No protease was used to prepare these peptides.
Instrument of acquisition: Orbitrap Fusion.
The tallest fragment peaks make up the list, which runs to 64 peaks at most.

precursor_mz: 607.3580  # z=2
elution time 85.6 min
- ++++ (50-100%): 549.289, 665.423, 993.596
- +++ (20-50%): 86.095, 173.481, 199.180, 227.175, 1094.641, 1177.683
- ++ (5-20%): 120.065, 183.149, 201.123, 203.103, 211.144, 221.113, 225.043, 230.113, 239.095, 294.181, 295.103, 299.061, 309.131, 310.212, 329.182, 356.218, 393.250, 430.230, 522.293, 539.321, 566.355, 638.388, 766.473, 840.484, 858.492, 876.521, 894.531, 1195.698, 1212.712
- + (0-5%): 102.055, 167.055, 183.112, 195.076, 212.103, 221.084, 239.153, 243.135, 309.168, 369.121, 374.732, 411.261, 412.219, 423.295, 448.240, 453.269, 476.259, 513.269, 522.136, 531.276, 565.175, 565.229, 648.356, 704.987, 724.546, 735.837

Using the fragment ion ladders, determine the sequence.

A neutral mass of 1212.701 Da follows from the precursor at m/z 607.3580 with charge 2+.

For the y series, read from the C-terminus and start from water plus a proton (19.018):
y1 120.065: +101.047 = T
y2 221.113: +101.048 = T
y4 448.240: +227.127 = possibly A + R, or L/I + N, or Q + V
y5 549.289: +101.049 = T
y6 648.356: +99.067 = V
y8 858.492: +210.136 = possibly L/I + P
What remains between the final y ion and the whole peptide (MH+)? 355.22 = an unresolved gap

b series, read from the N-terminus, starting from a proton (1.007):
b2 227.175: +226.168 = perhaps L/I + L/I
b3 356.218: +129.043 = E
b4 453.269: +97.051 = P
b5 566.355: +113.086 = L/I
b6 665.423: +99.068 = V
b7 766.473: +101.050 = T
b8 894.531: +128.058 = Q
b9 993.596: +99.065 = V
b10 1094.641: +101.045 = T
Gap between the last b ion and the whole peptide (MH+, less water): 101.06 = T

The steps fix [226.168 Da]EPLVTQVTT, where a mass stands for residues that they leave open. Mass does not tell L from I, so L stands for either.

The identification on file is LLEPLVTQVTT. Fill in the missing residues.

The gap of 226.168 is LL, calculated 226.168.
Its calculated mass is 1212.697 Da, and the precursor gives 1212.701.

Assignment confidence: 99%
Fragment matches: 86.10 (immonium L/I) | 102.06 (y1-H2O) | 120.07 (y1) | 183.11 (internal-VT-H2O) | 183.15 (internal-PL-CO) | 199.18 (a2) | 201.12 (internal-VT) | 203.10 (y2-H2O) | 211.14 (internal-PL) | 212.10 (internal-TQ-H2O) | 221.11 (y2) | 227.18 (b2) | 230.11 (internal-TQ) | 243.14 (internal-LE) | 310.21 (internal-PLV) | 329.18 (internal-VTQ) | 356.22 (b3) | 411.26 (internal-PLVT) | 430.23 (y4-H2O) | 448.24 (y4) | 453.27 (b4) | 531.28 (y5-H2O) | 539.32 (internal-PLVTQ) | 549.29 (y5) | 566.36 (b5) | 638.39 (internal-PLVTQV) | 648.36 (y6) | 665.42 (b6) | 766.47 (b7) | 840.48 (y8-H2O) | 858.49 (y8) | 876.52 (b8-H2O) | 894.53 (b8) | 993.60 (b9) | 1094.64 (b10)